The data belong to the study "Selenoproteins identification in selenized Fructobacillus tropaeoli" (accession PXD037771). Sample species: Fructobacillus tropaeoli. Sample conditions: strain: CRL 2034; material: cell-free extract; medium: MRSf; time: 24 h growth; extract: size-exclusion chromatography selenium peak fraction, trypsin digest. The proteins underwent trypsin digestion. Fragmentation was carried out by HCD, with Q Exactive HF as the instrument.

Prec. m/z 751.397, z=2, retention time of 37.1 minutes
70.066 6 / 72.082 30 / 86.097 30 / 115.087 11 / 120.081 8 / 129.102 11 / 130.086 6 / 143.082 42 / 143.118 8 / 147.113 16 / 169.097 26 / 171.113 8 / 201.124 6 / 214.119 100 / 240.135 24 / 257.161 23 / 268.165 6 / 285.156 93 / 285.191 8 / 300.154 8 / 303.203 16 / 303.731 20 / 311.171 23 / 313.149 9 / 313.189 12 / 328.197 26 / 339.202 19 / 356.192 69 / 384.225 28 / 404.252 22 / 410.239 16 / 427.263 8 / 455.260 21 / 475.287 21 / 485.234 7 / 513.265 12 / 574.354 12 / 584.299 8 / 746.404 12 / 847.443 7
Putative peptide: AAAAAVEATGDVATGVK
Confidence: 0.99
Runners-up: n/a
Mods: none; Formula: C63H108N18O24; Monoisotopic mass: 1500.7784 Da; Matched intensity: 71%; Organism: Fructobacillus tropaeoli; Neutral mass: 1500.779 Da; Peptide ends: one end was not made by the enzyme; Order not fixed by the main ion series: G10-D11, G15-V16
Annotated peaks:
72.082  Imm-V
115.087  a2
129.102  y1-H2O
130.086  y1-NH3
143.082  b2
143.118  int. AV-CO
147.113  y1
171.113  int. AV
214.119  b3
257.161  a4
285.156  b4
285.191  y3-H2O
300.154  int. AVE
303.203  y3
313.189  int. AAAV
328.197  a5
356.192  b5
404.252  y4
427.263  a6
455.260  b6
475.287  y5
574.354  y6
584.299  b7
746.404  y8
847.443  y9